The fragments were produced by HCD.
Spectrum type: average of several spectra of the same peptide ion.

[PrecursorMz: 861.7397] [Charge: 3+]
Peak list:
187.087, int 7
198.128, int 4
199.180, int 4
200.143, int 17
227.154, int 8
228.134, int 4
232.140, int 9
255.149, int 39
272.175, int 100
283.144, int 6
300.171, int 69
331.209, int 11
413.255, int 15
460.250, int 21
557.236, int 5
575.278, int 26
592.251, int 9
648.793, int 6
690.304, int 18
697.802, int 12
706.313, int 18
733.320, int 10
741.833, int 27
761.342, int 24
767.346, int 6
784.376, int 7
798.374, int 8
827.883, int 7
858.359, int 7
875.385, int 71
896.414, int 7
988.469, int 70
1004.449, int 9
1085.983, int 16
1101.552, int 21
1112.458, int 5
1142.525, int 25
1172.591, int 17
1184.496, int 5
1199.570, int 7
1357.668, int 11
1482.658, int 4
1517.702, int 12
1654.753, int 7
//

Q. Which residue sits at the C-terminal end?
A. Arginine, R.

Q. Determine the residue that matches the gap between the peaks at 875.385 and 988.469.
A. The difference is 113.084, which corresponds to leucine or isoleucine (L/I), residue mass 113.084.

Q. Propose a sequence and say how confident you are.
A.
1. WLLYSEHHC(cam)GQAIINADDEVGR	confident, 99%

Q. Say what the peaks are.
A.
ion	m/z
int(IN-CO)	200.143
int(IN)	228.134
y2	232.140
a2	272.175
b2	300.171
y3	331.209
b3	413.255
y4	460.250
y5	575.278
y6	690.304
b11-NH3++	697.802
b11++	706.313
b12-NH3++	733.320
b12++	741.833
y7	761.342
b13++	798.374
y15++	827.883
y8-NH3	858.359
y8	875.385
y16++	896.414
y9	988.469
y18++	1004.449
y19++	1085.983
y10	1101.552
y20++	1142.525
y11	1172.591
y13	1357.668
b12	1482.658
y14	1517.702
y15	1654.753

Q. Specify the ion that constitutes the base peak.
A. m/z 272.175 corresponds to a2, i.e. the first 2 residues (WL), charge 1+, minus CO.